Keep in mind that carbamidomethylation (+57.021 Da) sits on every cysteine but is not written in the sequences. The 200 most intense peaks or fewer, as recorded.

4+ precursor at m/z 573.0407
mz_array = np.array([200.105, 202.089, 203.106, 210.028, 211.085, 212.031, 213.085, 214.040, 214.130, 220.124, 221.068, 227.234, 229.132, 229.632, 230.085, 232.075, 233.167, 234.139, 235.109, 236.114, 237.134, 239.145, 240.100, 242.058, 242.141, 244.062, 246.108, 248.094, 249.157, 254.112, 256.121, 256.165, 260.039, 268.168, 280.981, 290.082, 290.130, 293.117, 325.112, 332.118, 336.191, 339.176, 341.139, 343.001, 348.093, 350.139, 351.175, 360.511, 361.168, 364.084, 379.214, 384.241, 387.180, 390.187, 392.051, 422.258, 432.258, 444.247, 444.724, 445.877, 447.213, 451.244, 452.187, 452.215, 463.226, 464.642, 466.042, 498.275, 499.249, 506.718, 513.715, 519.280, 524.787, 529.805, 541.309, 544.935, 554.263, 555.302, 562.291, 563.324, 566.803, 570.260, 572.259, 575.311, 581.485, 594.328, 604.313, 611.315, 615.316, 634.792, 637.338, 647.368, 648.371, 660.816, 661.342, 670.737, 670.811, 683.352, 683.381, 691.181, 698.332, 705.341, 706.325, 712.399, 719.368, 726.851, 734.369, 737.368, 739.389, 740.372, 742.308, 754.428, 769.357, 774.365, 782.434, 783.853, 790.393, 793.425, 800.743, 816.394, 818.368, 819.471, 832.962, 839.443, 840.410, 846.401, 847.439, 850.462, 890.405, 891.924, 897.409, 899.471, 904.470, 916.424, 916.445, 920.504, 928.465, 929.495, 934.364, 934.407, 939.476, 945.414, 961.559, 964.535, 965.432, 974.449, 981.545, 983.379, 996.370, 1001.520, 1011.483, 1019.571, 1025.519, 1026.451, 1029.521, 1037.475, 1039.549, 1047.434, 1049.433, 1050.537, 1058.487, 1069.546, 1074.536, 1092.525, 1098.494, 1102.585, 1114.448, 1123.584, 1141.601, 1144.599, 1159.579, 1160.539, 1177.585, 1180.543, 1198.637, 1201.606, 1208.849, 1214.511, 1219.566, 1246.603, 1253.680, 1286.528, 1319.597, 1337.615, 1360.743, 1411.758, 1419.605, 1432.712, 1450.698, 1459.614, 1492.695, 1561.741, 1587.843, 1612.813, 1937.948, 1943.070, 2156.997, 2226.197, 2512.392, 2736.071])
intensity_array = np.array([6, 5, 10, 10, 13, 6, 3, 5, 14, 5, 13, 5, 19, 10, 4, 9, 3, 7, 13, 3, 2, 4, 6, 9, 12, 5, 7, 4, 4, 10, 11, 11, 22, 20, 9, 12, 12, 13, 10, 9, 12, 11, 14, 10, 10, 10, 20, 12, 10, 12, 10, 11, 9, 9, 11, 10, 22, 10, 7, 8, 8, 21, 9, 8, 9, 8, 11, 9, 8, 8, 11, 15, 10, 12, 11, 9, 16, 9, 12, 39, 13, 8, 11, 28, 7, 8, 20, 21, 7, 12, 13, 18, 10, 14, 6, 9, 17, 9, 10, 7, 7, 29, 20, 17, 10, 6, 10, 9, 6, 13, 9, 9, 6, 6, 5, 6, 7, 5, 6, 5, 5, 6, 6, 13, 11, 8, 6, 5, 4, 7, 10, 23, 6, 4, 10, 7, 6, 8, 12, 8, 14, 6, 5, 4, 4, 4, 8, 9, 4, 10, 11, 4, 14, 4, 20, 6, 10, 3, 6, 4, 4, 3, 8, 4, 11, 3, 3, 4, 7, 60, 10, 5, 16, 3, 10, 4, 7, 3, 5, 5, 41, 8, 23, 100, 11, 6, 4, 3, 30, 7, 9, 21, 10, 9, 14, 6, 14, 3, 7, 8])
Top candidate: VNHVIFEICECAGIKDLSGK 90%
Modifications: only the fixed ones | Chemical formula: C99H161N27O31S2 | Calculated mass: 2288.1293 Da | Explained intensity: 17% | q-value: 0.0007 | Source protein: Small ribosomal subunit protein uS5m (MRPS5, P33759) | Residues: 242-261
What each peak is: 519.280 y5; 647.368 y6; 1177.585 y11; 1337.615 y12; 1450.698 y13; 351.175 b3; 563.324 b5; 839.443 b7; 1159.579 y11-H2O; 1160.539 y11-NH3; 1319.597 y12-H2O; 1432.712 y13-H2O; 1561.741 y14-H2O; 1029.521 y18-H2O 2+; 444.247 int KDLS; 648.371 y6 isotope

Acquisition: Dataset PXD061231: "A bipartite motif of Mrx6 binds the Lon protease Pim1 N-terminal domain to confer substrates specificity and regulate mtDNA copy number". organism=Saccharomyces cerevisiae. Recorded for this sample: material: mitochondria. Proteolysis: trypsin. Instrument used: impact II. Peaks come from MaxQuant's processed lists, in which most multiply charged fragments are given as 1+.